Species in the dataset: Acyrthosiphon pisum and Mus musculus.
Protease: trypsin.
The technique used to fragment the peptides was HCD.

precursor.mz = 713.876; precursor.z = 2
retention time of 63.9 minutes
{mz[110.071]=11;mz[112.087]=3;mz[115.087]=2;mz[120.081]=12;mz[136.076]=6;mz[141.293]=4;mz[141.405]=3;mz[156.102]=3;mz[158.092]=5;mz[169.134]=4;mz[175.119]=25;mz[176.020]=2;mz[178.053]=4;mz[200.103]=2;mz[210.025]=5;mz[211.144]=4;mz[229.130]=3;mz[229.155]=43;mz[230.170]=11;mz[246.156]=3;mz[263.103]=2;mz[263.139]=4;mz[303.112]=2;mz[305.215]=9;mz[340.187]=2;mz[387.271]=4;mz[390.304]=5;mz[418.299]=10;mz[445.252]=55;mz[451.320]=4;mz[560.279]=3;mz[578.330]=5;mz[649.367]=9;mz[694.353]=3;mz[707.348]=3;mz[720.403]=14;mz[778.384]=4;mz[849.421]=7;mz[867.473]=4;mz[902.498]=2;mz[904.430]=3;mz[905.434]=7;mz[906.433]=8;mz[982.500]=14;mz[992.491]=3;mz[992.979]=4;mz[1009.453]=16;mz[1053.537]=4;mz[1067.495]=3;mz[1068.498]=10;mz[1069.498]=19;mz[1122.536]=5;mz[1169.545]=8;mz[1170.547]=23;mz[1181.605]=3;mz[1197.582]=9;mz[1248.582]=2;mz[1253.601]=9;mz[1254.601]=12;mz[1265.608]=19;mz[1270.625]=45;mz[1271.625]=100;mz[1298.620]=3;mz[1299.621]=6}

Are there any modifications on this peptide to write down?
The answer is yes: a TMTpro tag on the N-terminus and carbamidomethylation on C2.

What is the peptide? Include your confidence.
1) [TMTpro]-LC[Carbamidomethyl]AAFDAQAR [secure, 99%]

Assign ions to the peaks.
y1	175.119
y2	246.156
y4	445.252
y5	560.279
y6	707.348
y7	778.384
y8	849.421
y9	1009.453
b1	418.299
b2	578.330
b3	649.367
b4	720.403
b5	867.473
b6	982.500
b7	1053.537
b8	1181.605
y1-NH3	158.092
y2-NH3	229.130
a1	390.304
int. C[Carbamidomethyl]AA	303.112
immonium R-NH3	112.087
immonium F	120.081
intact tag	305.215

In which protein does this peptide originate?
ATP-binding cassette sub-family C member 8 (Abcc8, B2RUS7, Mus musculus), residues 266 to 275 (other genes whose proteins hold it: 1).

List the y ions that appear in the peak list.
y1, y2, y4, y5, y6, y7, y8 and y9.

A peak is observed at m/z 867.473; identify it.
m/z 867.473 = b5; the first 5 residues (LCAAF), charge 1+.